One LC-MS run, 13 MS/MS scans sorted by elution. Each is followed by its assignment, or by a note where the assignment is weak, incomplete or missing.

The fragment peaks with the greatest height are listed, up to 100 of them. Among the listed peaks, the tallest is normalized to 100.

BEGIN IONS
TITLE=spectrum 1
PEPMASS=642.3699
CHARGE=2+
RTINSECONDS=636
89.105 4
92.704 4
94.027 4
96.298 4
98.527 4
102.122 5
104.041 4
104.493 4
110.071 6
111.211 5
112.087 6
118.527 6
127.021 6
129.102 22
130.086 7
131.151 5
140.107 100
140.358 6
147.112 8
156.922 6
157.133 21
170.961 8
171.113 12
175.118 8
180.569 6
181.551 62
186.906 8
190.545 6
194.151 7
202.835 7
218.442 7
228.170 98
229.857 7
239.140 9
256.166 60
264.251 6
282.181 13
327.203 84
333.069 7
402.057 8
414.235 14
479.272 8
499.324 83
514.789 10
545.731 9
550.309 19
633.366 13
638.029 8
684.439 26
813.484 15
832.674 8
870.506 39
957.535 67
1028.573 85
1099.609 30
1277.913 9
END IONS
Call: K[+56.0262]AASGEGKPK[+56.0262]AK
Chance of being right: 90%
Share of listed intensity explained: 66% | Backbone bonds with an ion: 8 of 11 | Neutral mass: 1282.725 Da
Marked peaks: 129.102: y1-H2O | 130.086: y1-NH3 | 147.112: y1 | 157.133: a1 | 228.170: a2 | 239.140: b2-NH3 | 256.166: b2 | 282.181: internal PK[+56.0262] | 327.203: b3 | 414.235: b4 | 479.272: y9^2+ | 499.324: y4 | 514.789: y10^2+ | 550.309: y11^2+ | 633.366: prec-H2O^2+ | 684.439: y6 | 813.484: y7 | 870.506: y8 | 957.535: y9 | 1028.573: y10 | 1099.609: y11

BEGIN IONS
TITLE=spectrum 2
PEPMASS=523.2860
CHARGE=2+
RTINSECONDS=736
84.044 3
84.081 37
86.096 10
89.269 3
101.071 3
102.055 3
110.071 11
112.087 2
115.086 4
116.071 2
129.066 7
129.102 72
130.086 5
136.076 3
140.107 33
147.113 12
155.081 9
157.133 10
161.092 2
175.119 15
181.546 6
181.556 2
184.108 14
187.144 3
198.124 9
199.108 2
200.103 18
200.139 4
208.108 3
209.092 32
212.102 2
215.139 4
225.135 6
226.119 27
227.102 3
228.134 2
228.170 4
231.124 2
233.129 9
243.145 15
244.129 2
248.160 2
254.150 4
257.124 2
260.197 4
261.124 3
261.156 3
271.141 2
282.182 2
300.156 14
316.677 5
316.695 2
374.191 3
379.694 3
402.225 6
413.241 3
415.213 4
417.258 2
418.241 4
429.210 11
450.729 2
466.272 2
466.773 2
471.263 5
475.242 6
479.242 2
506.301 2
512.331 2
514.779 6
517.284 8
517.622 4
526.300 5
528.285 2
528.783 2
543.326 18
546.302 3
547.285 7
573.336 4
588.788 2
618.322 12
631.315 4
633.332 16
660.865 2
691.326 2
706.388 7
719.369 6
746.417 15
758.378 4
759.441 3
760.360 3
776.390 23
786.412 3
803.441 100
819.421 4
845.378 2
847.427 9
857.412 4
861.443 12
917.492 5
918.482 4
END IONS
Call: K[+56.0262]DISENKR
Chance of being right: 40%
Other candidates: other (prob. 60%)
Neutral mass: 1044.557 Da
Marked peaks: 84.044: imm(E-H2O) | 84.081: imm(K-NH3) | 86.096: imm(L/I) | 102.055: imm(E) | 112.087: imm(R-NH3) | 157.133: a1 | 175.119: y1 | 300.156: b2 | 413.241: b3 | 417.258: y3 | 528.285: y4-H2O | 546.302: y4 | 633.332: y5 | 746.417: y6 | 861.443: y7

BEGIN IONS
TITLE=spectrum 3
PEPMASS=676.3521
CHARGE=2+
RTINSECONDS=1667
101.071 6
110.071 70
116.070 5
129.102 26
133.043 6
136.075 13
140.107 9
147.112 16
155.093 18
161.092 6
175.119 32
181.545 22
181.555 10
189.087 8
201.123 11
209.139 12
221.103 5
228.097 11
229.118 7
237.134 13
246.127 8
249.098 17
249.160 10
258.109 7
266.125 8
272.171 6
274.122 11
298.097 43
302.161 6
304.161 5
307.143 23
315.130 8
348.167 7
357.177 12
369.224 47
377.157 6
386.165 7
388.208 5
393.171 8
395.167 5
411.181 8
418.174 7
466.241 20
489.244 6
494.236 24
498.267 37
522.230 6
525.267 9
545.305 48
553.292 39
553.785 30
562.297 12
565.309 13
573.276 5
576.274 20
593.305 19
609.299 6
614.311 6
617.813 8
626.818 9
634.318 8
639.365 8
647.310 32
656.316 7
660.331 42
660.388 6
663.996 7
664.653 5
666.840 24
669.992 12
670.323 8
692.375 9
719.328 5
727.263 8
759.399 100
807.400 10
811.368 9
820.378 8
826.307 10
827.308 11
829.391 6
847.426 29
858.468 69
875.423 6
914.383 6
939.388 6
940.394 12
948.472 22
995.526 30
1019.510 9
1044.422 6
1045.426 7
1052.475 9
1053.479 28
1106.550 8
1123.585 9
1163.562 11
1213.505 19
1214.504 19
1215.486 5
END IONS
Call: VEQHVVDGK[+56.0262]ER
Chance of being right: 90%
Share of listed intensity explained: 49% | Backbone bonds with an ion: 9 of 10 | Neutral mass: 1350.690 Da
Marked peaks: 101.071: imm(Q) | 110.071: imm(H) | 175.119: y1 | 201.123: a2 | 209.139: internal HV-CO | 229.118: b2 | 237.134: internal HV | 258.109: internal EQ | 266.125: internal QH | 304.161: y2 | 357.177: b3 | 377.157: internal EQH-H2O | 395.167: internal EQH | 466.241: a4 | 494.236: b4 | 498.267: y8^2+ | 545.305: y4 | 553.292: y9-H2O^2+ | 553.785: y9-NH3^2+ | 562.297: y9^2+ | 565.309: a5 | 576.274: b5-NH3 | 593.305: b5 | 617.813: y10-H2O^2+ | 626.818: y10^2+ | 660.331: y5 | 692.375: b6 | 759.399: y6 | 807.400: b7 | 858.468: y7 | 995.526: y8 | 1106.550: y9-NH3 | 1123.585: y9

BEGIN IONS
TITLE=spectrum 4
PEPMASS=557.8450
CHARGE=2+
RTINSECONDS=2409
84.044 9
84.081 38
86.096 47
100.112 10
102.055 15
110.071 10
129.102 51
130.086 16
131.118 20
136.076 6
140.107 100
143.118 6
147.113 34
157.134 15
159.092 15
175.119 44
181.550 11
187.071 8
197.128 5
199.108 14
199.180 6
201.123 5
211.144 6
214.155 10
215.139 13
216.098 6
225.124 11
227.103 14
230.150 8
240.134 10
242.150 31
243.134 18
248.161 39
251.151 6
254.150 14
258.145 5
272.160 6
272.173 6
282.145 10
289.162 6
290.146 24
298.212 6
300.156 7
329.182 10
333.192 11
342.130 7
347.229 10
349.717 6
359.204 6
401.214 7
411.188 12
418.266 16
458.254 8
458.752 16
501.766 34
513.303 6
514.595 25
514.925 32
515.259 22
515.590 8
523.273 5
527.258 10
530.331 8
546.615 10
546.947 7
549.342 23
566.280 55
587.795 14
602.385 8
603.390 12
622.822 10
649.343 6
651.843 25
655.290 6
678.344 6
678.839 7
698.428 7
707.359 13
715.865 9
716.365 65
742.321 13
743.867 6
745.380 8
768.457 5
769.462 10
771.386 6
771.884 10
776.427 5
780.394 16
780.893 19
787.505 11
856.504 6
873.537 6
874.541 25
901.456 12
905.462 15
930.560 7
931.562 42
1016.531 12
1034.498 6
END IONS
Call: TVAQIK[+56.0262]ATVK
Chance of being right: 35%
Other candidates: other (prob. 65%)
Neutral mass: 1113.675 Da
Marked peaks: 84.044: imm(Q-NH3) | 84.081: imm(K-NH3) | 86.096: imm(L/I) | 129.102: y1-H2O | 130.086: y1-NH3 | 147.113: y1 | 201.123: b2 | 254.150: b3-H2O | 272.160: b3 | 347.229: y3 | 418.266: y4 | 513.303: b5 | 602.385: y5 | 768.457: b7

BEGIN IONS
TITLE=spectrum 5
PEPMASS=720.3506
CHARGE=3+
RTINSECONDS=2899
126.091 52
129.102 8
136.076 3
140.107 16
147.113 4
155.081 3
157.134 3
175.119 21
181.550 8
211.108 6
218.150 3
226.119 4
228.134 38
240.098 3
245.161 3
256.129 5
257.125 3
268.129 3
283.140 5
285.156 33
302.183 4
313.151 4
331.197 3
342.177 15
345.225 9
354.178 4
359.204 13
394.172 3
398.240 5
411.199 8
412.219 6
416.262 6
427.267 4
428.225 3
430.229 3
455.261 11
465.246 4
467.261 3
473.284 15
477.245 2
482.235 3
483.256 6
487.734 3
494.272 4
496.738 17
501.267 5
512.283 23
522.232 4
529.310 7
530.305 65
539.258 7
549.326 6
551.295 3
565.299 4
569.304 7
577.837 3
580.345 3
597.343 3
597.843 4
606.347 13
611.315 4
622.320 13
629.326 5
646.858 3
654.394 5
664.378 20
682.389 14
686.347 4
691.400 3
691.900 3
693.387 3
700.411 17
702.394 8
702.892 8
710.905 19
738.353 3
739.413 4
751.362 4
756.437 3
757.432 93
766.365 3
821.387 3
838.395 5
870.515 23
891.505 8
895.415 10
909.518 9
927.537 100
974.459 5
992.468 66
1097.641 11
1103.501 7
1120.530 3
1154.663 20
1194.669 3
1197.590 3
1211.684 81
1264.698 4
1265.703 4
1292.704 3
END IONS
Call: GSTK[+56.0262]AQGPQQQPGSEGPSYAK
Chance of being right: 90%
Share of listed intensity explained: 17% | Backbone bonds with an ion: 13 of 20 | Neutral mass: 2158.030 Da
Marked peaks: 129.102: y1-H2O | 136.076: imm(Y) | 147.113: y1 | 218.150: y2 | 412.219: b4-H2O | 430.229: b4 | 483.256: b5-H2O | 487.734: y10-H2O^2+ | 496.738: y10^2+ | 501.267: b5 | 565.299: y5 | 611.315: b6-H2O | 622.320: y6 | 629.326: b6 | 686.347: b7 | 751.362: y7 | 821.387: y16-NH3^2+ | 838.395: y8 | 895.415: y9 | 974.459: y10-H2O | 992.468: y10 | 1103.501: y11-NH3 | 1120.530: y11

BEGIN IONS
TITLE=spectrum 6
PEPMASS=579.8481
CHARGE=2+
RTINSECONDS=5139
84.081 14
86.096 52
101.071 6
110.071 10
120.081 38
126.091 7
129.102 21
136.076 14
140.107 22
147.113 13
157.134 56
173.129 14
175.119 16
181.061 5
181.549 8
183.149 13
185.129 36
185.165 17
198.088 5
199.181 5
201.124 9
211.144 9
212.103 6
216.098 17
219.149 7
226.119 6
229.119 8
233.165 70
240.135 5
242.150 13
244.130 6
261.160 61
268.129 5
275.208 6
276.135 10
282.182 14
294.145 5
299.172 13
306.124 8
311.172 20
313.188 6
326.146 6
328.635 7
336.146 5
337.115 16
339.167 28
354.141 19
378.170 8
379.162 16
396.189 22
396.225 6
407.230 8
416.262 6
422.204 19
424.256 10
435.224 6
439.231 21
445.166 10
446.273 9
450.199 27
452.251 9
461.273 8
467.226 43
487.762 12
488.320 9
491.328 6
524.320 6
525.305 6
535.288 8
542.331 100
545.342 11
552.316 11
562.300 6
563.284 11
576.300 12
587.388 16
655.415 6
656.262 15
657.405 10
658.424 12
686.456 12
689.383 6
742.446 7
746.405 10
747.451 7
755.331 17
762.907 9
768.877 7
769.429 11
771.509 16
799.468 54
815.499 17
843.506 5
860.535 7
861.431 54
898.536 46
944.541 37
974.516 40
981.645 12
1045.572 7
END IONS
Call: LFVGSIPK[+56.0262]NK
Chance of being right: 85%
Other candidates: other (prob. 15%)
Share of listed intensity explained: 31% | Backbone bonds with an ion: 7 of 9 | Neutral mass: 1157.682 Da
Marked peaks: 84.081: imm(K-NH3) | 86.096: imm(L/I) | 120.081: imm(F) | 129.102: y1-H2O | 147.113: y1 | 233.165: a2 | 244.130: y2-NH3 | 261.160: b2 | 396.225: internal PK[+56.0262]N | 524.320: y4-H2O | 525.305: y4-NH3 | 542.331: y4 | 655.415: y5 | 742.446: y6 | 799.468: y7 | 898.536: b8

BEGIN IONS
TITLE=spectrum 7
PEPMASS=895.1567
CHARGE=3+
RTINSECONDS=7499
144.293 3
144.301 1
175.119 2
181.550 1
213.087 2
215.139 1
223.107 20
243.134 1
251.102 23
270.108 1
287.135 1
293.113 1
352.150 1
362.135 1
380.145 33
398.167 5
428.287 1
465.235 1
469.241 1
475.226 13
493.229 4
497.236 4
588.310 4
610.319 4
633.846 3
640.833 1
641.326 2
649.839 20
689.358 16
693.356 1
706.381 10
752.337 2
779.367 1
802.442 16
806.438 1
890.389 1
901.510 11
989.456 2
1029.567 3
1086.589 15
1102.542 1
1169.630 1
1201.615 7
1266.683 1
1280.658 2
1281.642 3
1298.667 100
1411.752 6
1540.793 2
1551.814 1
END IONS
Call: GQAGGK[+56.0262]LHIIEVGTPPTGNQPFPKK[+56.0262]
Chance of being right: 35%
Other candidates: other (prob. 65%)
Neutral mass: 2682.448 Da
Marked peaks: 428.287: y3 | 633.846: y11^2+ | 806.438: b16^2+ | 1169.630: y10 | 1266.683: y11

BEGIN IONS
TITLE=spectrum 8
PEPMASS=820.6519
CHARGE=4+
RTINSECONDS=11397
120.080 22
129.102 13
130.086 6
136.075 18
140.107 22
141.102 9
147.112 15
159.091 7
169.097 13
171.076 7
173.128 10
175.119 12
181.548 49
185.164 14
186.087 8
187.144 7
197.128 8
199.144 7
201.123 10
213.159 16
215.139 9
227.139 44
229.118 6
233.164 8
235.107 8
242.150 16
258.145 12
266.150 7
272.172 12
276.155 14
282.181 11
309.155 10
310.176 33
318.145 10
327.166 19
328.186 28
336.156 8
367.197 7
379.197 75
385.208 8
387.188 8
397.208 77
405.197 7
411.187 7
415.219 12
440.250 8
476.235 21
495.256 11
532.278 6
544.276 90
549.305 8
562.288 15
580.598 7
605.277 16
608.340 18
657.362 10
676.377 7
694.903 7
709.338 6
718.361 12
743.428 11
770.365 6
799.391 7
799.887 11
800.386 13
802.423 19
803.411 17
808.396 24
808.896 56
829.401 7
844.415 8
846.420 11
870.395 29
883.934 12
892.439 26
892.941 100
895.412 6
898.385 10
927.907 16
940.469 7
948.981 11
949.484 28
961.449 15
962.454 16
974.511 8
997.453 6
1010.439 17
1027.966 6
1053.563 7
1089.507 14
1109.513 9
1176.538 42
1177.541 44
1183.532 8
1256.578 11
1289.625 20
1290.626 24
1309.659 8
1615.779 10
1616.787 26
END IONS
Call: VLELDTLVDNLSIDPSSGDIWVGC[+57.0215]HPN[+0.9840]GQK
Chance of being right: 60%
Other candidates: VLELDTLVDNLSIDPSSGDIWVGC[+57.0215]HPNGQ[+0.9840]K (prob. 30%)
The peaks do not settle the modification site.
Neutral mass: 3278.578 Da
Marked peaks for the first candidate: 129.102: y1-H2O | 130.086: y1-NH3 | 147.112: y1 | 159.091: imm(W) | 185.164: a2 | 213.159: b2 | 258.145: y2-NH3 | 544.276: y5 | 580.598: y16^3+ | 870.395: y16^2+ | 898.385: y8 | 927.907: y17^2+ | 997.453: y9 | 1027.966: y19^2+ | 1183.532: y10

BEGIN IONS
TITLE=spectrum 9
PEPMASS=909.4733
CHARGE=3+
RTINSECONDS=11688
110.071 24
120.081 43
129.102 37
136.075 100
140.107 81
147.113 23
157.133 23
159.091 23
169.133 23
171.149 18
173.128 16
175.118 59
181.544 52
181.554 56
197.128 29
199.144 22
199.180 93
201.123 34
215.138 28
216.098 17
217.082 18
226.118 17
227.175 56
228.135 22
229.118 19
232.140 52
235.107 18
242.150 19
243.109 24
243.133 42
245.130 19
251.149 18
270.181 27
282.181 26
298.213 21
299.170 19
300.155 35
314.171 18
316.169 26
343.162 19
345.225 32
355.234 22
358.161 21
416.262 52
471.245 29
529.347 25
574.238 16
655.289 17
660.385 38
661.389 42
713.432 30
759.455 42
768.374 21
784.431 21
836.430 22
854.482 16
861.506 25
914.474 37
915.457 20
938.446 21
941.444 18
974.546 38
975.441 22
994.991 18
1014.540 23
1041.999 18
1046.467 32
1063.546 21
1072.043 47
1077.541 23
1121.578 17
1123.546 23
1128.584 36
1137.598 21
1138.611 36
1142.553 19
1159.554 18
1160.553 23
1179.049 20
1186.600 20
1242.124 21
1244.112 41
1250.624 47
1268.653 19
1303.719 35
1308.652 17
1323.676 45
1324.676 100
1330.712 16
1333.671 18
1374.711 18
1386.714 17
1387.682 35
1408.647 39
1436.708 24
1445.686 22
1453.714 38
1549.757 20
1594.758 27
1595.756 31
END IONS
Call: ILEDLDSLGVLIC[+57.0215]YMHNK[+57.0215]IHSAK
Chance of being right: 25%
Other candidates: ILEDLDSLGVLIC[+57.0215]YMHNKIH[+57.0215]SAK (prob. 10%); other (prob. 65%)
The peaks do not settle the modification site.
Neutral mass: 2725.398 Da
Marked peaks for the first candidate: 110.071: imm(H) | 129.102: y1-H2O | 136.075: imm(Y) | 147.113: y1 | 199.180: a2 | 201.123: y2-NH3 | 227.175: b2 | 270.181: internal LGV | 358.161: internal LED | 471.245: b4 | 768.374: b7-H2O | 836.430: y13^2+ | 854.482: y7 | 914.474: y15^2+ | 1014.540: y17^2+ | 1063.546: y18-NH3^2+ | 1072.043: y18^2+ | 1077.541: b18-H2O^2+ | 1128.584: y19^2+ | 1242.124: y21-NH3^2+ | 1250.624: y21^2+ | 1445.686: y11

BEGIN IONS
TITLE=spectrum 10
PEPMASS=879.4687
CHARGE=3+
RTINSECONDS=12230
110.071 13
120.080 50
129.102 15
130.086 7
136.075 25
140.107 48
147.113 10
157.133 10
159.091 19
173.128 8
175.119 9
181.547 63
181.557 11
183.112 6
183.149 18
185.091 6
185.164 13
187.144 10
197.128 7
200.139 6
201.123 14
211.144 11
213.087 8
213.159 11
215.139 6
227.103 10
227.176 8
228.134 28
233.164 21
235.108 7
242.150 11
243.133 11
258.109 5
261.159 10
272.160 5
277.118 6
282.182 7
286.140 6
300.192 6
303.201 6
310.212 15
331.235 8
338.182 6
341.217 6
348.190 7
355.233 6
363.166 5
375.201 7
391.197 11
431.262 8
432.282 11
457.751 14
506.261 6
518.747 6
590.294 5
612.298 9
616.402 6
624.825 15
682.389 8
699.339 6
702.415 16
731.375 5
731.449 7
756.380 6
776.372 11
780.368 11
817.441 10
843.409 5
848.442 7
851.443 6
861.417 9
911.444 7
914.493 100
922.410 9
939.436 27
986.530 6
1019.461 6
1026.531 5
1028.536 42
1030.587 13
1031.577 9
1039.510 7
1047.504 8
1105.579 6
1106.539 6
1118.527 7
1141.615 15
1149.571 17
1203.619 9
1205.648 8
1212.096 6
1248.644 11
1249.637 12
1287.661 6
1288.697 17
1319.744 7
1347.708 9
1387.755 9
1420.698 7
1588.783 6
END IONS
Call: LNYAQWYPIVVFLNPDSK[+56.0262]QGVK with an M+1 precursor
Chance of being right: 90%
Share of listed intensity explained: 56% | Backbone bonds with an ion: 16 of 21 | Neutral mass: 2635.384 Da (M+1 peak)
Marked peaks: 120.080: imm(F) | 129.102: y1-H2O | 130.086: y1-NH3 | 136.075: imm(Y) | 147.113: y1 | 159.091: imm(W) | 183.149: internal PI-CO | 185.091: internal PD-CO | 185.164: internal IV-CO | 200.139: a2 | 211.144: internal PI | 213.087: internal PD | 213.159: internal IV | 228.134: b2 | 233.164: internal FL-CO | 235.108: internal YA | 261.159: internal FL | 272.160: internal SK[+56.0262] | 303.201: y3 | 310.212: internal PIV | 363.166: internal YAQ | 375.201: internal FLN | 391.197: b3 | 431.262: y4 | 457.751: y8^2+ | 506.261: y9-NH3^2+ | 590.294: b5 | 612.298: internal PDSK[+56.0262]Q | 702.415: y6 | 776.372: b6 | 817.441: y7 | 911.444: a7 | 914.493: y8 | 922.410: b7-NH3 | 939.436: b7 | 1019.461: b8-NH3 | 1028.536: y9 | 1141.615: y10 | 1149.571: b9 | 1248.644: b10 | 1249.637: b10 iso1 | 1288.697: y11 | 1347.708: b11 | 1387.755: y12

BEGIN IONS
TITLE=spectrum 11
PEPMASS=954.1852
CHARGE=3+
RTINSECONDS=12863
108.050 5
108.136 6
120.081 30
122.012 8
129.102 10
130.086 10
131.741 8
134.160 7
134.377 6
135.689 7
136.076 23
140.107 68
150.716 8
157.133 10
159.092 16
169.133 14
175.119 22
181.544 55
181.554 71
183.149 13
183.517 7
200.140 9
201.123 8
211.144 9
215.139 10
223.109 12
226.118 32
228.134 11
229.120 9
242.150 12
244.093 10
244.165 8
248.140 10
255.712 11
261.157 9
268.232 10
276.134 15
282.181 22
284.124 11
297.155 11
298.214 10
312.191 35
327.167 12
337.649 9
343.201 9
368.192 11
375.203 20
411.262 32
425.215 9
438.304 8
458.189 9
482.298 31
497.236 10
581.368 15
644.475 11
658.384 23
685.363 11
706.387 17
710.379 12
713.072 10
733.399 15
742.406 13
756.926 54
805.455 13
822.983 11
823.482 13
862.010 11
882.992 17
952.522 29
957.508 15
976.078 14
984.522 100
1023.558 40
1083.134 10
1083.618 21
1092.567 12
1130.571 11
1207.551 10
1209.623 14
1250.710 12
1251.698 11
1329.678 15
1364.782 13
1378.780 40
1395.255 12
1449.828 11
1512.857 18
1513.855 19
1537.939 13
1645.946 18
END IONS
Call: QFVTPADVVSGNPK[+56.0262]LNLAFVANLFNK with an M+1 precursor
Chance of being right: 40%
Other candidates: other (prob. 60%)
Neutral mass: 2859.534 Da (M+1 peak)
Marked peaks: 120.081: imm(F) | 129.102: y1-H2O | 130.086: y1-NH3 | 248.140: a2 | 261.157: y2 | 276.134: b2 | 375.203: b3 | 706.387: y6 | 805.455: y7 | 822.983: y14^2+ | 823.482: y14^2+ iso1 | 952.522: y8 | 957.508: b9 | 1023.558: y9 | 1250.710: y11

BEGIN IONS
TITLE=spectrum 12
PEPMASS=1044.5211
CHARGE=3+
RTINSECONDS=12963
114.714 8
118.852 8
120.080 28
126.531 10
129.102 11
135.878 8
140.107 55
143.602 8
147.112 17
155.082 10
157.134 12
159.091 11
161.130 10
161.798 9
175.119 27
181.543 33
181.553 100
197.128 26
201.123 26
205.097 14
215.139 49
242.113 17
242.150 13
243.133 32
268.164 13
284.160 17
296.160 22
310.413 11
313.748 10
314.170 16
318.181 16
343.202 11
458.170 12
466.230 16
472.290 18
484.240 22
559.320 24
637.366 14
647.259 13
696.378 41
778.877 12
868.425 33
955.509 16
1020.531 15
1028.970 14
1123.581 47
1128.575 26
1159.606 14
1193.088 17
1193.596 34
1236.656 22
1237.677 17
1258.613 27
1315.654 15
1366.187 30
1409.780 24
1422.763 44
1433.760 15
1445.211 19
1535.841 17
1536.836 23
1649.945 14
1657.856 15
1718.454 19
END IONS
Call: EIASTLMESEMMEILSVLAK[+56.0262]GDHSPVTR with an M+1 precursor
Chance of being right: 90%
Share of listed intensity explained: 42% | Backbone bonds with an ion: 15 of 27 | Neutral mass: 3130.541 Da (M+1 peak)
Marked peaks: 175.119: y1 | 215.139: a2 | 243.133: b2 | 284.160: internal SPV | 296.160: b3-H2O | 314.170: b3 | 472.290: y4 | 484.240: b5-H2O | 559.320: y5 | 696.378: y6 | 868.425: y8 | 1020.531: y18^2+ | 1123.581: y10 | 1128.575: y20^2+ | 1193.088: y21^2+ | 1193.596: y21^2+ iso1 | 1236.656: y11 | 1258.613: y22^2+ | 1422.763: y13 | 1535.841: y14 | 1536.836: y14 iso1

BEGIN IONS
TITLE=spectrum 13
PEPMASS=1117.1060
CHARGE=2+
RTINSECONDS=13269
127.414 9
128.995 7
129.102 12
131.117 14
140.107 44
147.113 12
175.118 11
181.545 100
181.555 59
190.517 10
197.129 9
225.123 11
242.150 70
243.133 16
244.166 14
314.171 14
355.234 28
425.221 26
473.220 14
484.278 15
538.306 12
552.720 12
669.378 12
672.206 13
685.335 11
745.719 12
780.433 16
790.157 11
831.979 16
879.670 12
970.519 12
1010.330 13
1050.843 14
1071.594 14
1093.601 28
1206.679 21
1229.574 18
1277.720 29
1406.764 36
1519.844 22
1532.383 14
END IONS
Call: LQLETEIEALK[+56.0262]EELLFMK
Chance of being right: 90%
Share of listed intensity explained: 42% | Backbone bonds with an ion: 12 of 17 | Neutral mass: 2232.197 Da
Marked peaks: 129.102: y1-H2O | 147.113: y1 | 225.123: b2-NH3 | 242.150: b2 | 314.171: internal IEA | 355.234: b3 | 425.221: y3 | 484.278: b4 | 538.306: y4 | 780.433: y6 | 1093.601: y8 | 1206.679: y9 | 1277.720: y10 | 1406.764: y11 | 1519.844: y12

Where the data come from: Organisms in this study: Escherichia coli and Homo sapiens. The sample: strain: A549; material: cells; treatment: 4% formaldehyde fixation; dose: 1 mM labeling reagent; time: 30 min labeling; medium: Ham's F-12K with 10% FBS. Peptides were generated by digestion with trypsin. MS instrument: Orbitrap Eclipse | fragmentation: HCD.